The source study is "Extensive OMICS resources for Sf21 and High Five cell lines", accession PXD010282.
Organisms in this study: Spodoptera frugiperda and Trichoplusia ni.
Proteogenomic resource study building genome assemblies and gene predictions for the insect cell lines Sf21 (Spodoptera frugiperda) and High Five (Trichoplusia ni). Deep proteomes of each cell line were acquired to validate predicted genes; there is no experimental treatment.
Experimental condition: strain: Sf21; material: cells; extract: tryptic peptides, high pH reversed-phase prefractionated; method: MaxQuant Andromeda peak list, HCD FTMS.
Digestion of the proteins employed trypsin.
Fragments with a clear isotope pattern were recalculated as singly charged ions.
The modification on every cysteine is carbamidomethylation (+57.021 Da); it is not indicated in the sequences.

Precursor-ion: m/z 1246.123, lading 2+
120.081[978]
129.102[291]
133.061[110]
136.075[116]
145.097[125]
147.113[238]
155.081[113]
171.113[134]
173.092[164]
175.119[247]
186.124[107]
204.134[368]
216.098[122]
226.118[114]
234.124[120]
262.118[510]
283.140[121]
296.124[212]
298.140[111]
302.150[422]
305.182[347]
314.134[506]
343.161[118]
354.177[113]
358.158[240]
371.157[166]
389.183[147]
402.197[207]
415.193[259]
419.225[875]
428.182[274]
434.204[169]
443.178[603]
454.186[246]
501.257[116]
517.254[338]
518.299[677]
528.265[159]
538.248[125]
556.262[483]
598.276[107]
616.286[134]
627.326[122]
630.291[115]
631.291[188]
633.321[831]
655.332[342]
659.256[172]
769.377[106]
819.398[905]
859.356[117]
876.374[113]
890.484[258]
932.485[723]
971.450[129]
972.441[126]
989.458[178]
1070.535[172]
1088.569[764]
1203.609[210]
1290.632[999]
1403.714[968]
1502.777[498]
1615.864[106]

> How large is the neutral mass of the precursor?
Using (m/z − 1.00728) × 2, the mass is 2490.231 Da.

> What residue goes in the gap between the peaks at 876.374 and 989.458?
The spacing comes out at 113.084. That corresponds to leucine or isoleucine (L/I), residue mass 113.084.

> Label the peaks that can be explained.
immonium F (120.081); y1-H2O (129.102); a2 (145.097); y1 (147.113); b2-H2O (155.081); b2 (173.092); y2-H2O (186.124); y2 (204.134); int NT (216.098); int FN-CO (234.124); int FN (262.118); int PTD-H2O (296.124); b3-H2O (302.150); y3 (305.182); int PTD (314.134); int DEL (358.158); y4-NH3 (402.197); y4 (419.225); b4 (434.204); int PTDE (443.178); y5 (518.299); int PTDEL (556.262); y6 (633.321); int PTDELV (655.332); y7 (819.398); b8 (876.374); y8 (932.485); b9-H2O (971.450); b9 (989.458); y10 (1088.569); y11 (1203.609); y12 (1290.632); y13 (1403.714); y14 (1502.777); y15 (1615.864)

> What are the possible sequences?
ATFNPTDELVLSDGVLWDVNTGK
Chance of being right: 99%
Lower-ranked matches: none

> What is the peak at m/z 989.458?
m/z 989.458 corresponds to b9, i.e. the first 9 residues (ATFNPTDEL), charge 1+.

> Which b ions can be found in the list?
b2, b4, b8 and b9.